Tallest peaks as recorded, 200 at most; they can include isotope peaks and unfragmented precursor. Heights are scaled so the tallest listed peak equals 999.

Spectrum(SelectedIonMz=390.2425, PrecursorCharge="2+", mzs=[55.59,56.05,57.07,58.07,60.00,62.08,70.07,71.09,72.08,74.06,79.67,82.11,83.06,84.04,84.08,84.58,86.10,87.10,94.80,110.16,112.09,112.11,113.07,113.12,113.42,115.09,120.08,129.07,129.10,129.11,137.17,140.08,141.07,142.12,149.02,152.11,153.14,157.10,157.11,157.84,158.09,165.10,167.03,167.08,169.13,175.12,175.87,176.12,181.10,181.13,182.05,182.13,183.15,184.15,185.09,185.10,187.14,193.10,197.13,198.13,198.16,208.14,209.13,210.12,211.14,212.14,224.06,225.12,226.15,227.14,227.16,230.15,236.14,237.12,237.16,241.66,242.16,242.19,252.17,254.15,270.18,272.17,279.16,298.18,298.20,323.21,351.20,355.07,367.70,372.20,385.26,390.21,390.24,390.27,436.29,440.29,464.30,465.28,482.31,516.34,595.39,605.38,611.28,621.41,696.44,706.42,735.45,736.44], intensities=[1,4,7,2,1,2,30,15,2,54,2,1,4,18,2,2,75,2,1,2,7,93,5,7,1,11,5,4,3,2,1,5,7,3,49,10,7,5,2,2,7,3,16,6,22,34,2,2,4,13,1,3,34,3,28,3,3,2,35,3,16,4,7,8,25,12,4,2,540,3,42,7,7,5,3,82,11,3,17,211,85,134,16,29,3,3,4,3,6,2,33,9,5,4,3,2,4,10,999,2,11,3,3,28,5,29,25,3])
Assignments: 482.31 = y4, 272.17 = y2, 270.18 = a3, 241.66 = y4++, 86.10 = immonium L/I, 74.06 = immonium T, 183.15 = int IP-CO, 175.12 = y1, 385.26 = y3, 70.07 = immonium P, 298.18 = b3, 185.09 = b2, 211.14 = int IP, 595.39 = y5, 242.16 = y4++ isotope, 465.28 = y4-NH3, 112.09 = immonium R-NH3, 158.09 = y1-NH3, 167.08 = b2-H2O, 390.24 = precursor++, 157.10 = a2, 696.44 = y6, 56.05 = a1, 464.30 = y4-H2O, 298.20 = y5++, 184.15 = int IP-CO isotope, 157.11 = y1-H2O, 87.10 = immonium L/I isotope, 176.12 = y1 isotope, 129.11 = immonium R
Proposed sequence: T(-h2o)TIPIPR (55%) / TT(-h2o)IPIPR (35%)
Too few site-determining ions to place the modification firmly.
Protein match: Uncharacterized protein (NVIE_016740, A0A060HS03); Position in protein: 603-609

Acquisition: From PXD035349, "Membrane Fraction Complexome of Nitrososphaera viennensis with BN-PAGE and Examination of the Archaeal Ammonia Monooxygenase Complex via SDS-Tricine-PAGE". The sample derives from Nitrososphaera viennensis EN76. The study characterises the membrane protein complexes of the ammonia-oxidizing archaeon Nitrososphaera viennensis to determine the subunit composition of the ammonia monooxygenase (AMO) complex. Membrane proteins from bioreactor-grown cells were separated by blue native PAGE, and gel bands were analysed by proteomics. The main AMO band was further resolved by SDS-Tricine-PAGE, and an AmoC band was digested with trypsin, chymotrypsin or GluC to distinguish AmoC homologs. Sample conditions: strain: EN76; material: membrane fraction; medium: freshwater medium with ammonium chloride and pyruvate; setting: continuous bioreactor culture; extract: n-dodecyl-beta-D-maltoside solubilised membrane proteins, gel bands. The digest was prepared with trypsin. Instrument = Q Exactive HF. Note that fragments of known charge are reported as if singly charged.